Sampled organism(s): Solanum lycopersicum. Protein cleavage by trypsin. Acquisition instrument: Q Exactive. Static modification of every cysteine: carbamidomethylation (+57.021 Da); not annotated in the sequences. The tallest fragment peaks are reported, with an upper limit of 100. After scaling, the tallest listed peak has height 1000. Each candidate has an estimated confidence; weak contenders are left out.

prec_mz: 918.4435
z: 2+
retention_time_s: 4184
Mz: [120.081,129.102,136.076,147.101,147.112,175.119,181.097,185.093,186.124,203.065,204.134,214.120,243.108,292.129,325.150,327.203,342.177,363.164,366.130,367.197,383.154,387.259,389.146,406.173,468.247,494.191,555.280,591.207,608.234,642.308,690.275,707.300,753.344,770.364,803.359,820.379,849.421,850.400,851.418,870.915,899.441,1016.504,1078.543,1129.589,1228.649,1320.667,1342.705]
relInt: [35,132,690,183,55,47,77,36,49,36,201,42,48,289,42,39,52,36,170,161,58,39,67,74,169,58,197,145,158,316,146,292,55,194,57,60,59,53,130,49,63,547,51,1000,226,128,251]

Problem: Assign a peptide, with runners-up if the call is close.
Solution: SDYQNVLVFQSSTYGK
Confidence: 99%
Other candidates: nothing close

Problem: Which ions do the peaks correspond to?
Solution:
1129.589	y10
136.076	imm. Y
1016.504	y9
642.308	y6
707.300	b6
292.129	internal-YQ
1342.705	y12
1228.649	y11
204.134	y2
555.280	y5
770.364	y7
366.130	b3
468.247	y4
367.197	y3
608.234	b5
690.275	b6-NH3
591.207	b5-NH3
129.102	y1-H2O
406.173	internal-YQN
899.441	y8-H2O
820.379	b7
494.191	b4
803.359	b7-NH3
147.112	y1
753.344	y7-NH3
342.177	internal-QNV
186.124	y2-H2O
243.108	internal-QN
214.120	internal-NV
327.203	internal-NVL
203.065	b2
363.164	internal-FQS
120.081	imm. F

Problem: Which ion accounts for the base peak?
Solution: m/z 1129.589 is assigned as y10, that is, the last 10 residues (LVFQSSTYGK), charge 1+.